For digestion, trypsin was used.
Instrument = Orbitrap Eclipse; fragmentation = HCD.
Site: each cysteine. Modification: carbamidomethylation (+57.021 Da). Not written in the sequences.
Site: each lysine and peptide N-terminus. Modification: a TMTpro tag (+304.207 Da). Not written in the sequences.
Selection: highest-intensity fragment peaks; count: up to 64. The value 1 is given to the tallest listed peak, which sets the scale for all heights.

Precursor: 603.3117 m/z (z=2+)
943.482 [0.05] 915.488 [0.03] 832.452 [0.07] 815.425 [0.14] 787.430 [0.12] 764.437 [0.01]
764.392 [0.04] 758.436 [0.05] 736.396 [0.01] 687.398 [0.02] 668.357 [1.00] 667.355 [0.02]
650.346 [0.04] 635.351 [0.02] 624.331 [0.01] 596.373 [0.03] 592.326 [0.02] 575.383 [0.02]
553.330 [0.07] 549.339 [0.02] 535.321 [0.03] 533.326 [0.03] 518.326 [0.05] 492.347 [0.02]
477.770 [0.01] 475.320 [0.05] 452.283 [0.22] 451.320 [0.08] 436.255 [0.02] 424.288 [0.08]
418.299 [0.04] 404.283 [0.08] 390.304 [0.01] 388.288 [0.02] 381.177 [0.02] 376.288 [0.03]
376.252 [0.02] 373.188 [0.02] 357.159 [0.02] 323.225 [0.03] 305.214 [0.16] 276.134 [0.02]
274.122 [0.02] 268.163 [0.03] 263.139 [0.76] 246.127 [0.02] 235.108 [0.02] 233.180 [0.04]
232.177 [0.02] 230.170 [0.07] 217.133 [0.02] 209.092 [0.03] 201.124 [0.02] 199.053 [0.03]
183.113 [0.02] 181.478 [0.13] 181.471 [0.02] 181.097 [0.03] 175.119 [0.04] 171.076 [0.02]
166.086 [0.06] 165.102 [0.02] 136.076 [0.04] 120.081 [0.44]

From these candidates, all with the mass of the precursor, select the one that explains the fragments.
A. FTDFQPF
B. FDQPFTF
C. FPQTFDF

Pick A, FTDFQPF. Matches (b and y ions) = 7 for A, 2 for B and 3 for C.

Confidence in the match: 98%
Explained peaks: {"166.086": "y1", "263.139": "y2", "452.283": "b1", "553.330": "b2", "668.357": "b3", "815.425": "b4", "943.482": "b5", "373.188": "y3-H2O", "535.321": "b2-H2O", "650.346": "b3-H2O", "424.288": "a1", "787.430": "a4", "915.488": "a5", "276.134": "internal FQ", "120.081": "imm F", "305.214": "cleaved tag"}